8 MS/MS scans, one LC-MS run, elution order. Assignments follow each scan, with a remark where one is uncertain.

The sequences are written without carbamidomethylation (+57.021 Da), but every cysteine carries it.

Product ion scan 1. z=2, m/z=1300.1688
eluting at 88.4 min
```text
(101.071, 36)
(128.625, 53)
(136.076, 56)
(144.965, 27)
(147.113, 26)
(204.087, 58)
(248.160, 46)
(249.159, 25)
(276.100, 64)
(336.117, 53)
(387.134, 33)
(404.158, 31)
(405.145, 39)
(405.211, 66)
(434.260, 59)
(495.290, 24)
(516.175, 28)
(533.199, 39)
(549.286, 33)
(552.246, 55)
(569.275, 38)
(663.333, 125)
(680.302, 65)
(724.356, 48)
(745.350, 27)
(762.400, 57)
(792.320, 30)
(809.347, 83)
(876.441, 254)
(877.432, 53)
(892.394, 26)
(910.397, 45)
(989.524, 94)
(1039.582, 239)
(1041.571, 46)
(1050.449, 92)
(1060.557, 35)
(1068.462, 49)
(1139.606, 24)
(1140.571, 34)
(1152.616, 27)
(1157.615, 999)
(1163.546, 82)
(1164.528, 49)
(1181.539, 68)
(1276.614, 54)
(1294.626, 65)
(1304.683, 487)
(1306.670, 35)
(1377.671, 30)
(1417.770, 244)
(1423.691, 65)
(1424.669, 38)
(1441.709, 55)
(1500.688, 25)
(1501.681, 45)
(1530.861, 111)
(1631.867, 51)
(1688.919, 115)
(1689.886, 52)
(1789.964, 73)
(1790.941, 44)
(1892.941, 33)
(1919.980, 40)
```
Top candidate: LYQM[+15.9949]QETGTLLFPAINVNDSVTK with an M+1 precursor (fairly high)
Peak annotations: Imm-Q = 101.071, Imm-Y = 136.076, y1 = 147.113, y2 = 248.160, a2 = 249.159, QM[+15.9949] internal = 276.100, M[+15.9949]QE-H2O internal = 387.134, QM[+15.9949]Q internal = 404.158, M[+15.9949]QE internal = 405.145, b3 = 405.211, y4 = 434.260, PAINV internal = 495.290, QM[+15.9949]QE internal = 533.199, y5 = 549.286, b4 = 552.246, y6 = 663.333, b5 = 680.302, b6-CH4SO = 745.350, y7 = 762.400, b6-NH3 = 792.320, b6 = 809.347, y8 = 876.441, b7-H2O = 892.394, b7 = 910.397, y9 = 989.524, b9-H2O = 1050.449, y10 = 1060.557, b9 = 1068.462, y11-H2O = 1139.606, y11-NH3 = 1140.571, y11 = 1157.615, b10-H2O = 1163.546, b10-NH3 = 1164.528, b10 = 1181.539, b11-H2O = 1276.614, b11 = 1294.626, y12 = 1304.683, y13 = 1417.770, b12-H2O = 1423.691, b12-NH3 = 1424.669, b12 = 1441.709, y14 = 1530.861, y16 = 1688.919, y17 = 1789.964

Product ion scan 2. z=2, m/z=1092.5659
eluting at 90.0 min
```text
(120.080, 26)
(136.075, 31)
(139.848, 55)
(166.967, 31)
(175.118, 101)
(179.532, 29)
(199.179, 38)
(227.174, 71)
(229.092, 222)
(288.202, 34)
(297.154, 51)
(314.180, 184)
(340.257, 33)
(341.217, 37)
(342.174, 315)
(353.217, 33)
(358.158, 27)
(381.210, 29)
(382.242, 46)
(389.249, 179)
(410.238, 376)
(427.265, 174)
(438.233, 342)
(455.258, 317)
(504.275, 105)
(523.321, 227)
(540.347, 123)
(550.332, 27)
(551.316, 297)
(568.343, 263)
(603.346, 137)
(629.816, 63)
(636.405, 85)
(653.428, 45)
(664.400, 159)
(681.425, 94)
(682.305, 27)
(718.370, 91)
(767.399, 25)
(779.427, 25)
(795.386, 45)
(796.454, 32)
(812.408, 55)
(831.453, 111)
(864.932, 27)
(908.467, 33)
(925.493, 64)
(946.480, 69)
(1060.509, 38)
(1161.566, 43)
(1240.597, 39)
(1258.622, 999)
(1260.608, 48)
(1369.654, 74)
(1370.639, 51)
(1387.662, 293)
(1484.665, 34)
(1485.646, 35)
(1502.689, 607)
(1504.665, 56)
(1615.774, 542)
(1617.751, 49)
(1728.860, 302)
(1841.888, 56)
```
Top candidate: GGNLLLLDEPTNDLDVDTLR with an M+1 precursor (high)
Peak annotations: y1 = 175.118, LL-CO internal = 199.179, LL internal = 227.174, b3 = 229.092, y2 = 288.202, a4 = 314.180, LLL internal = 340.257, NLL internal = 341.217, b4 = 342.174, LDE internal = 358.158, y3 = 389.249, a5 = 427.265, b5-NH3 = 438.233, b5 = 455.258, y4 = 504.275, a6 = 540.347, b6-H2O = 550.332, b6-NH3 = 551.316, b6 = 568.343, y5 = 603.346, y11²⁺ = 629.816, a7 = 653.428, b7-NH3 = 664.400, b7 = 681.425, y6 = 718.370, b8-NH3 = 779.427, b8 = 796.454, y7 = 831.453, y15²⁺ = 864.932, b9-NH3 = 908.467, b9 = 925.493, y8 = 946.480, y10 = 1161.566, y11 = 1258.622, y12-H2O = 1369.654, y12-NH3 = 1370.639, y12 = 1387.662, y13 = 1502.689, y14 = 1615.774, y15 = 1728.860

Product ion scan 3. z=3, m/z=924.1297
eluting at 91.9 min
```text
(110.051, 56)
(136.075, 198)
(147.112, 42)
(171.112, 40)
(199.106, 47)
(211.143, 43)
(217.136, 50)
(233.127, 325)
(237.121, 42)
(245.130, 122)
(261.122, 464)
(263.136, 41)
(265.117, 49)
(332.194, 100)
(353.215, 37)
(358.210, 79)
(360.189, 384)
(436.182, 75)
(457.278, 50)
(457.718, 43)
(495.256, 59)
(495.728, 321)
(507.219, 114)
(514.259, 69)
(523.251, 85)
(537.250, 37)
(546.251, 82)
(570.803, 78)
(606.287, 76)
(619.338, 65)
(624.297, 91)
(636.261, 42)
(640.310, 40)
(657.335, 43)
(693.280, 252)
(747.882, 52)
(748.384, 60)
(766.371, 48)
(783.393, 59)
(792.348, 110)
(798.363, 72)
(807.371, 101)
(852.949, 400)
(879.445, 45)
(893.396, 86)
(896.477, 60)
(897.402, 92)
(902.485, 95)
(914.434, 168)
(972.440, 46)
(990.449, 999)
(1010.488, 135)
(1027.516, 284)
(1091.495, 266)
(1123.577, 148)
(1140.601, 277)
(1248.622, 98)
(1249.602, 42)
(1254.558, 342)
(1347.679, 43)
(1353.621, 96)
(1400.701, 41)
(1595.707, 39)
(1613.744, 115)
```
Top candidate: LMINNAQELLP[+15.9949]YVYTPTVGEACEK with an M+1 precursor (fairly high)
Peak annotations: Imm-Y = 136.075, y1 = 147.112, TP-CO internal = 171.112, TP internal = 199.106, a2 = 217.136, YT-CO internal = 237.121, b2 = 245.130, YV internal = 263.136, YT internal = 265.117, b3 = 358.210, y3 = 436.182, y9²⁺ = 495.728, y4 = 507.219, y10-H2O²⁺ = 537.250, y10²⁺ = 546.251, y5 = 636.261, b6-NH3 = 640.310, b6 = 657.335, y6 = 693.280, y7 = 792.348, y8 = 893.396, b8-NH3 = 897.402, b8 = 914.434, y9-H2O = 972.440, y9 = 990.449, b9-NH3 = 1010.488, b9 = 1027.516, y10 = 1091.495, b10-NH3 = 1123.577, b10 = 1140.601, y11 = 1254.558, y12 = 1353.621

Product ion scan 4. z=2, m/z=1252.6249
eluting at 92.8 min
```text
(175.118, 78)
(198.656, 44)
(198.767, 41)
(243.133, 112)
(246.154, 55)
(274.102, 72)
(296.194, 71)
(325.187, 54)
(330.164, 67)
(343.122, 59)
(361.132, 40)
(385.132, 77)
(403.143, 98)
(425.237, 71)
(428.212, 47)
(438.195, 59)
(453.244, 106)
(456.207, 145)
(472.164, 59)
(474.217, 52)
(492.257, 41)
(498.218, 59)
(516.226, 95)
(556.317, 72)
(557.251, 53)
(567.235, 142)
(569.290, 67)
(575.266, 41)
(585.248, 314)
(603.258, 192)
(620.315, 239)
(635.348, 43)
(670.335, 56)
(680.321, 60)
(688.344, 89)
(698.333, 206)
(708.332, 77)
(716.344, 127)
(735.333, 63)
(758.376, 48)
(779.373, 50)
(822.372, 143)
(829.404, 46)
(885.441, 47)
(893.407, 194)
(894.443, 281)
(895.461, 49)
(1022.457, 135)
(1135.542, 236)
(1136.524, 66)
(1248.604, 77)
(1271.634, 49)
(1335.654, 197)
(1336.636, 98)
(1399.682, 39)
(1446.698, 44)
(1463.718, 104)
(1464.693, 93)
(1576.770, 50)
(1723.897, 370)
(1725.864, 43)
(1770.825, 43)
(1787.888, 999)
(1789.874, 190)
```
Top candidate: IESADSIPNLQSILEASDGAM[+15.9949]VAR with an M+1 precursor (high)
Peak annotations: y1 = 175.118, b2 = 243.133, y2 = 246.154, SAD internal = 274.102, IPN internal = 325.187, b3 = 330.164, SADS internal = 361.132, ESAD internal = 403.143, PNLQ internal = 453.244, y4 = 492.257, b5-H2O = 498.218, b5 = 516.226, y6-CH4SO = 556.317, a6 = 575.266, b6-H2O = 585.248, b6 = 603.258, y6 = 620.315, a7 = 688.344, b7-H2O = 698.333, b7 = 716.344, y7 = 735.333, y8-CH4SO = 758.376, y8 = 822.372, y17-H2O²⁺ = 885.441, y9 = 893.407, y17²⁺ = 894.443, y10 = 1022.457, y11 = 1135.542, y12 = 1248.604, y13 = 1335.654, y14-NH3 = 1446.698, y14 = 1463.718, y15 = 1576.770, y17-CH4SO = 1723.897, y17 = 1787.888

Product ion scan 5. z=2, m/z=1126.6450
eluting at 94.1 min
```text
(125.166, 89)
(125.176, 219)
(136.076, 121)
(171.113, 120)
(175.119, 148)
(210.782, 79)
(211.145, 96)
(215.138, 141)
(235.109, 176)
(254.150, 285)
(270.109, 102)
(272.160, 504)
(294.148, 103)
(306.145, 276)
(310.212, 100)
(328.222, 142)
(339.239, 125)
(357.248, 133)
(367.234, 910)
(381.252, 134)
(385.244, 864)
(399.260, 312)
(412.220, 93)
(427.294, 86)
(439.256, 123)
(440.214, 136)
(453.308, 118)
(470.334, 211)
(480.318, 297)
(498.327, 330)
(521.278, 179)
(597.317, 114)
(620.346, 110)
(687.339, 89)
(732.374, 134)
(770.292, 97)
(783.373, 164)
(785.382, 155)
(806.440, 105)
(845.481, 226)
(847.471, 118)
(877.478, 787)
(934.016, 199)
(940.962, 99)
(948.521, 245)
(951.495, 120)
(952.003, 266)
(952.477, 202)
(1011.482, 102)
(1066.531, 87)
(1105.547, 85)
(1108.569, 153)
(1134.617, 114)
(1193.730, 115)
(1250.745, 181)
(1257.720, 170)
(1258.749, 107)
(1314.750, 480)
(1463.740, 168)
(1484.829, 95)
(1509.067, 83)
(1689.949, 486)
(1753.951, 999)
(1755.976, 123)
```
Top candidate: AVTLLPGDGIGPLVTGAVVQVM[+15.9949]K with an M+1 precursor (high)
Peak annotations: b2 = 171.113, LP internal = 211.145, TL internal = 215.138, b3-H2O = 254.150, PGD internal = 270.109, b3 = 272.160, y2 = 294.148, PLV internal = 310.212, TLL internal = 328.222, a4 = 357.248, b4-H2O = 367.234, LLPG internal = 381.252, b4 = 385.244, VTLL internal = 427.294, PGDGI internal = 440.214, a5 = 470.334, b5-H2O = 480.318, b5 = 498.327, y4 = 521.278, y5 = 620.346, b9-H2O = 806.440, y18-CH4SO²⁺ = 845.481, y8 = 847.471, y18²⁺ = 877.478, y19²⁺ = 934.016, y9 = 948.521, y12-CH4SO = 1193.730, y13-CH4SO = 1250.745, y12 = 1257.720, y13 = 1314.750, y18-CH4SO = 1689.949, y18 = 1753.951

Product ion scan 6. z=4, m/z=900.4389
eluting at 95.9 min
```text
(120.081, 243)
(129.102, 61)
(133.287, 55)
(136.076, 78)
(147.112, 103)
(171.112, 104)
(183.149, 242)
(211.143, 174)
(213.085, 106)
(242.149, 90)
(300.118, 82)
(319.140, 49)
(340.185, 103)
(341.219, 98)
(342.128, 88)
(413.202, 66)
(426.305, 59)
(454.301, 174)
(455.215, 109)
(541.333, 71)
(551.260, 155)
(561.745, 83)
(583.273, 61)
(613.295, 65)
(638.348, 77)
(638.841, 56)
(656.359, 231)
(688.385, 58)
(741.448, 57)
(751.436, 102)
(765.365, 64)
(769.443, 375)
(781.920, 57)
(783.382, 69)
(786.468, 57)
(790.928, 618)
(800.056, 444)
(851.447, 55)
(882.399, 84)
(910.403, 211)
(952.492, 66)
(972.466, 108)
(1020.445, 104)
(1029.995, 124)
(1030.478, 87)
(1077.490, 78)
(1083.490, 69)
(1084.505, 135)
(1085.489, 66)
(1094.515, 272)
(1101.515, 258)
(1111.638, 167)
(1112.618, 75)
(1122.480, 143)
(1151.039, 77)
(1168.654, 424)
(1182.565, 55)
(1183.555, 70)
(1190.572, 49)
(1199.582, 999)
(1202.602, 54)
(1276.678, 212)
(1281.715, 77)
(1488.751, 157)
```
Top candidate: LGAPEDSIFNGVPLEDFGGGHPDPNLTYAEELVK with an M+1 precursor (fairly high)
Peak annotations: Imm-F = 120.081, y1-H2O = 129.102, Imm-Y = 136.076, y1 = 147.112, b2 = 171.112, PL-CO internal = 183.149, PL internal = 211.143, PD internal = 213.085, b3 = 242.149, FNG internal = 319.140, PLE internal = 340.185, PED internal = 342.128, PLED internal = 455.215, b6 = 583.273, y11²⁺ = 638.841, y6 = 688.385, b8-H2O = 765.365, b8 = 783.382, y22³⁺ = 800.056, y7 = 851.447, y8 = 952.492, y18²⁺ = 972.466, y19²⁺ = 1029.995, b11-H2O = 1083.490, b11-NH3 = 1084.505, y20-H2O²⁺ = 1085.489, y20²⁺ = 1094.515, b11 = 1101.515, y21²⁺ = 1151.039, b12-H2O = 1182.565, b12-NH3 = 1183.555, y22-H2O²⁺ = 1190.572, y22²⁺ = 1199.582, y11 = 1276.678, y13 = 1488.751

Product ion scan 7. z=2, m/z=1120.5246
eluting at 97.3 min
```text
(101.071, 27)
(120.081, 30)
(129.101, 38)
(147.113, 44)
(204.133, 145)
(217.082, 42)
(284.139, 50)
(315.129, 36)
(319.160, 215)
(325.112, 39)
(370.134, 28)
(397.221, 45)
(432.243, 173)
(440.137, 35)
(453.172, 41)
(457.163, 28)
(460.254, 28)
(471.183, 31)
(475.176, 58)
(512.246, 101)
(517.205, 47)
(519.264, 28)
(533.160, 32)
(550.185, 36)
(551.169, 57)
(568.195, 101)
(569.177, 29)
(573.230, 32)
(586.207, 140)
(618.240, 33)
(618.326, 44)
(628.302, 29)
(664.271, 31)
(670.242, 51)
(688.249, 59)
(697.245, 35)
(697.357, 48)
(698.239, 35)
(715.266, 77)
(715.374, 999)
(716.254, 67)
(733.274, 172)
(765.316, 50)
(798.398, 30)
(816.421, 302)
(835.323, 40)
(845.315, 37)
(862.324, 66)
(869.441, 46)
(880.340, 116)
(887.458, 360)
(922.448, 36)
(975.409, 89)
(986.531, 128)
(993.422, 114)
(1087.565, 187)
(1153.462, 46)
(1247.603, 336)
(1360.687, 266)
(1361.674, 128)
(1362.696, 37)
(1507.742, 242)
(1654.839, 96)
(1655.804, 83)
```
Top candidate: DTNGSQ[-17.0265]FFLCTVATPWLDGK (medium)
Peak annotations: Imm-F = 120.081, y1-H2O = 129.101, y1 = 147.113, y2 = 204.133, b2 = 217.082, PW internal = 284.139, y3 = 319.160, b4-H2O = 370.134, PWL internal = 397.221, y4 = 432.243, b5-H2O = 457.163, b5 = 475.176, PWLD internal = 512.246, b6-H2O = 568.195, b6-NH3 = 569.177, b6 = 586.207, y5 = 618.326, y6-H2O = 697.357, b7-H2O = 715.266, y6 = 715.374, b7-NH3 = 716.254, b7 = 733.274, y7 = 816.421, b8-H2O = 862.324, y8-H2O = 869.441, b8 = 880.340, y8 = 887.458, b9-H2O = 975.409, y9 = 986.531, b9 = 993.422, y10 = 1087.565, b10 = 1153.462, y11 = 1247.603, y12 = 1360.687, y13 = 1507.742

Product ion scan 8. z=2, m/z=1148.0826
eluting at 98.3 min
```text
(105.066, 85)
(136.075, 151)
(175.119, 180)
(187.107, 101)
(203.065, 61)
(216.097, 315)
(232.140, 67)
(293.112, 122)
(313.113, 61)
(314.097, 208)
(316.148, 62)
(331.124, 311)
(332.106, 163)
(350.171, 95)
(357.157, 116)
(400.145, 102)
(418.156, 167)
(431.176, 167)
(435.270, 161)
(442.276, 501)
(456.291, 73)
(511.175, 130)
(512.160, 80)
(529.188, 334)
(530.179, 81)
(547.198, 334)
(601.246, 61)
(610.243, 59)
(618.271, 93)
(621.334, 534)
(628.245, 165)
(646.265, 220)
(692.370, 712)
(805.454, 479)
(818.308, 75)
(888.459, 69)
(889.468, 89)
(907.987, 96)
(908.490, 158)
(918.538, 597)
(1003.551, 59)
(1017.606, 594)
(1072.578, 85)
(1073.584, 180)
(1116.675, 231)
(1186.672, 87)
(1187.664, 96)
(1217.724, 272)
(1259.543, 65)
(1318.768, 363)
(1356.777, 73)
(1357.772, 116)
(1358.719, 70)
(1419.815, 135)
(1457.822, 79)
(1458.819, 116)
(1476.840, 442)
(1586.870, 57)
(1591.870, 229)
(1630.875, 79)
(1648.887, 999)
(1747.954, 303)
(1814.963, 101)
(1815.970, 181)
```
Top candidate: SQDSEVGDGTTTVVLLAGEFLR with an M+1 precursor (high)
Peak annotations: y1 = 175.119, DS internal = 203.065, b2 = 216.097, b3-H2O = 313.113, b3-NH3 = 314.097, SEV internal = 316.148, b3 = 331.124, DSE internal = 332.106, b4-H2O = 400.145, b4 = 418.156, DSEV internal = 431.176, y3 = 435.270, b5-H2O = 529.188, b5 = 547.198, a6 = 618.271, y5 = 621.334, b6 = 646.265, y6 = 692.370, y7 = 805.454, b8 = 818.308, y8 = 918.538, y9 = 1017.606, y10 = 1116.675, y11 = 1217.724, b13-H2O = 1259.543, y12 = 1318.768, y13 = 1419.815, y14-H2O = 1458.819, y14 = 1476.840, y15 = 1591.870, y16-H2O = 1630.875, y16 = 1648.887, y17 = 1747.954

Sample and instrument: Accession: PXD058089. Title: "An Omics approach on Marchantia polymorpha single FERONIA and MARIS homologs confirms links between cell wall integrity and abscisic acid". Taxonomy: Marchantia polymorpha. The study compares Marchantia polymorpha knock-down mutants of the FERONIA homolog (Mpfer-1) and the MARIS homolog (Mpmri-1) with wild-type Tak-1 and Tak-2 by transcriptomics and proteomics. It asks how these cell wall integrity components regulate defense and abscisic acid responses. Sample details: run type: fraction series; material: thallus with rhizoids; pooled conditions: Tak-1, Tak-2, Mpfer-1, Mpmri-1; extract: strong cation exchange fractionation; fraction: SCX fraction 6. Digest: trypsin. The mass spectrometer used was Q Exactive Plus, with HCD as the fragmentation method.